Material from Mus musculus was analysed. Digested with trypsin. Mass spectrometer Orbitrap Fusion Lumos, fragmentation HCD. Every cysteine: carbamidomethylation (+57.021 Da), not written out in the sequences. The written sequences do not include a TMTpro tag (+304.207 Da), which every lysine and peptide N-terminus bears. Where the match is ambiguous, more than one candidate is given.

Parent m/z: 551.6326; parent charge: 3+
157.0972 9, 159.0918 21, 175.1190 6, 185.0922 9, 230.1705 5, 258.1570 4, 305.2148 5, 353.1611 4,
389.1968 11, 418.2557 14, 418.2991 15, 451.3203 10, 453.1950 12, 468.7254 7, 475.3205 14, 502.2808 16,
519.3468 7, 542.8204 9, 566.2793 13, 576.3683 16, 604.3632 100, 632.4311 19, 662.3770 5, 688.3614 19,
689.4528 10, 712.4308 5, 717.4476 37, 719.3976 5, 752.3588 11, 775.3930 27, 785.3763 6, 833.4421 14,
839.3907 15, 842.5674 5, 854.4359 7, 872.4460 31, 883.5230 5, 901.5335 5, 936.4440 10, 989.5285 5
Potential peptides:
- LGELPSWIMM(ox)R | tentative, 55%
- LGELPSWIM(ox)MR | tentative, 40%
The site of the modification is ambiguous.
Protein match: ATP synthase F(0) complex subunit f, mitochondrial (Atp5mf, P56135); Species: Mus musculus; Observed mass: 1651.876 Da
Fragment matches, assuming the first: 157.0972 is int PS-CO | 159.0918 is W immonium | 175.1190 is y1 | 185.0922 is int PS | 258.1570 is y2-CH4SO | 305.2148 is whole tag | 389.1968 is y3-CH4SO | 418.2991 is b1 | 453.1950 is y3 | 468.7254 is y7²⁺ | 475.3205 is b2 | 502.2808 is y4-CH4SO | 566.2793 is y4 | 576.3683 is a3 | 604.3632 is b3 | 688.3614 is y5-CH4SO | 689.4528 is a4 | 717.4476 is b4 | 752.3588 is y5 | 775.3930 is y6-CH4SO | 839.3907 is y6 | 872.4460 is y7-CH4SO | 883.5230 is b6-H2O | 901.5335 is b6 | 936.4440 is y7